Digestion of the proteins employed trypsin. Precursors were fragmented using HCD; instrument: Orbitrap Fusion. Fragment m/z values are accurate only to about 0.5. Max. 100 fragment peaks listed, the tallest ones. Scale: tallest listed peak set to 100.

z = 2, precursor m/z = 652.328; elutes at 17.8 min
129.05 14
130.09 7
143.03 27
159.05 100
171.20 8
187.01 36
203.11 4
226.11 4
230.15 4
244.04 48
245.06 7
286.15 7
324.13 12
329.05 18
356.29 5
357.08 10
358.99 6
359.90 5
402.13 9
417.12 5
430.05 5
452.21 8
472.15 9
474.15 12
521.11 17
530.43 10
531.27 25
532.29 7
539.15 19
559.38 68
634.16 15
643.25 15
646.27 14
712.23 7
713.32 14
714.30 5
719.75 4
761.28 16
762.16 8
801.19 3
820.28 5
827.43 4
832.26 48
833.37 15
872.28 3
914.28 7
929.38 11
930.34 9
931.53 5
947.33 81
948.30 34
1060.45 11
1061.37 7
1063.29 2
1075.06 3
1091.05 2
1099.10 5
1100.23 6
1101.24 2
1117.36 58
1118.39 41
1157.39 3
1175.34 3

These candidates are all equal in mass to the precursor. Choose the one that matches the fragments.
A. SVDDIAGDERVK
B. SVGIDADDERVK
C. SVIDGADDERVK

Final answer: B, SVGIDADDERVK. b and y ions matched to peaks: 9 for A, 17 for B and 11 for C.

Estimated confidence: 0.99
Interpreted peaks:
| m/z | ion |
|---|---|
| 129.05 | y1-18 |
| 159.05 | a2 |
| 187.01 | b2 |
| 226.11 | b3-18 |
| 244.04 | b3 |
| 329.05 | a4 |
| 357.08 | b4 |
| 402.13 | y3 |
| 472.15 | b5 |
| 474.15 | y8(2+) |
| 531.27 | y4 |
| 532.29 | y4 M+1 |
| 559.38 | y10(2+) |
| 643.25 | precursor-18(2+) |
| 646.27 | y5 |
| 761.28 | y6 |
| 762.16 | y6 M+1 |
| 832.26 | y7 |
| 833.37 | y7 M+1 |
| 929.38 | y8-18 |
| 947.33 | y8 |
| 948.30 | y8 M+1 |
| 1060.45 | y9 |
| 1061.37 | y9 M+1 |
| 1117.36 | y10 |
| 1118.39 | y10 M+1 |
| 1157.39 | b11 |